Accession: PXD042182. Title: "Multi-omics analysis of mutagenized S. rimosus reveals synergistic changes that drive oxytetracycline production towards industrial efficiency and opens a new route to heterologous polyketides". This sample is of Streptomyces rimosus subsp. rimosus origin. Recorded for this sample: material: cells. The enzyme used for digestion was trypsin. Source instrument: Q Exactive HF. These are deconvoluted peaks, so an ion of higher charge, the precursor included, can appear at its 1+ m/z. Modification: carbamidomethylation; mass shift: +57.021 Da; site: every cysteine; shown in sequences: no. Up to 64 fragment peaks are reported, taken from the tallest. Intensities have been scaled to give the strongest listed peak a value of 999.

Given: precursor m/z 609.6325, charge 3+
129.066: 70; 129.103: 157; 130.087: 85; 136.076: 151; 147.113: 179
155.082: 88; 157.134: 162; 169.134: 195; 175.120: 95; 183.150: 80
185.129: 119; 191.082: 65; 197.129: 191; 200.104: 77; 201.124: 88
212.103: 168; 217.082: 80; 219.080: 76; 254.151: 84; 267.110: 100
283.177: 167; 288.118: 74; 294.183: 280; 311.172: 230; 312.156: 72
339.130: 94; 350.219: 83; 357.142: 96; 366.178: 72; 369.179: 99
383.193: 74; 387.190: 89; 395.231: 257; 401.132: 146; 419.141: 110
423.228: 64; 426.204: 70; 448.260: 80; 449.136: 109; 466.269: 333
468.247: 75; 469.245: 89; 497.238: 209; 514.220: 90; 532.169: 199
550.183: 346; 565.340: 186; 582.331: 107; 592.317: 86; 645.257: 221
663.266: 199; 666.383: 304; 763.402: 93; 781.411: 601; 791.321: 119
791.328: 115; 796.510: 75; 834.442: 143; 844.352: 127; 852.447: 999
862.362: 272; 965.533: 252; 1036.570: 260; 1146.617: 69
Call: MSDDTIQALADTVATFK, probability 99%
Modifications: none | Mass error: -0.6 ppm | Cleavages seen: 14 of 16 | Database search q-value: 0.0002 | Order taken from the database: M1-S2
Assigned peaks: 129.103 is y1-H2O | 130.087 is y1-NH3 | 147.113 is y1 | 157.134 is internal-AL-CO | 185.129 is internal-AL | 200.104 is internal-QA | 201.124 is internal-TV | 217.082 is internal-DT | 219.080 is b2 | 288.118 is internal-ADT | 294.183 is y2 | 387.190 is internal-ADTV | 395.231 is y3 | 419.141 is internal-SDDT | 448.260 is y4-H2O | 449.136 is b4 | 466.269 is y4 | 532.169 is b5-H2O | 550.183 is b5 | 565.340 is y5 | 645.257 is b6-H2O | 663.266 is b6 | 666.383 is y6 | 763.402 is y7-H2O | 781.411 is y7 | 791.321 is b7 | 834.442 is y8-H2O | 844.352 is b8-H2O | 852.447 is y8 | 862.362 is b8 | 965.533 is y9 | 1036.570 is y10 | 1146.617 is y11-H2O